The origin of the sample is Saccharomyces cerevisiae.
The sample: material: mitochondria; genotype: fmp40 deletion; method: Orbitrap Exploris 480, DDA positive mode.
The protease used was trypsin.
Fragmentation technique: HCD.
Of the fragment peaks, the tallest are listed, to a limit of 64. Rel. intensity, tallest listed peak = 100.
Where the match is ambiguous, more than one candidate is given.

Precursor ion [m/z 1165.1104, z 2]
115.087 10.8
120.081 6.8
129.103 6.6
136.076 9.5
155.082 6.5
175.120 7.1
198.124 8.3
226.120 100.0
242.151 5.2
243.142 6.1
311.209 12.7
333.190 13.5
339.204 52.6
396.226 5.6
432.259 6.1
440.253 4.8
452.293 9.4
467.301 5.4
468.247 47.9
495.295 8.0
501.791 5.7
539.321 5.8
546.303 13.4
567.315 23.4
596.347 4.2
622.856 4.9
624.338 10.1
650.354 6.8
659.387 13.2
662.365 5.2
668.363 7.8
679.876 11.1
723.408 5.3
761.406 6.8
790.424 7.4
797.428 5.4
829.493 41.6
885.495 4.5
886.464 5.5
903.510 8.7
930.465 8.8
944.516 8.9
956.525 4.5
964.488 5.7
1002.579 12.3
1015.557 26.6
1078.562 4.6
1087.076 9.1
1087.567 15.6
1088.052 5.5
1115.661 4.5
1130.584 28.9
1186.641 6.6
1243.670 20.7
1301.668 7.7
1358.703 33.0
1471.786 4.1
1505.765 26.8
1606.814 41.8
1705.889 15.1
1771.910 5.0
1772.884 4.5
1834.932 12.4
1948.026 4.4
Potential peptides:
1. GVPQIEVTFDIDADGIINVSAR (confident)
Monoisotopic mass: 2328.1961 Da
Mass error: +4.3 ppm
Matched intensity: 73%
Protein match: Import motor subunit, mitochondrial (SSC1, P0CS90)
Location: 491-512
Protein's organism: Saccharomyces cerevisiae
Residues whose order the peaks leave open: G1-V2, P3-Q4, G15-I16, S20-A21
Fragment annotation: 120.081: imm(F), 129.103: a2, 175.120: y1, 198.124: int. PQ-CO, 226.120: int. PQ, 242.151: int. QI, 333.190: y3, 339.204: int. PQI, 432.259: y4, 467.301: a5, 468.247: int. PQIE, 495.295: b5, 546.303: y5, 567.315: int. PQIEV, 596.347: a6, 624.338: b6, 659.387: y6, 668.363: int. PQIEVT, 723.408: b7, 829.493: y8, 944.516: y9, 1015.557: y10, 1078.562: y20-NH3^2, 1087.076: y20^2, 1130.584: y11, 1243.670: y12, 1358.703: y13, 1505.765: y14, 1606.814: y15, 1705.889: y16, 1834.932: y17, 1948.026: y18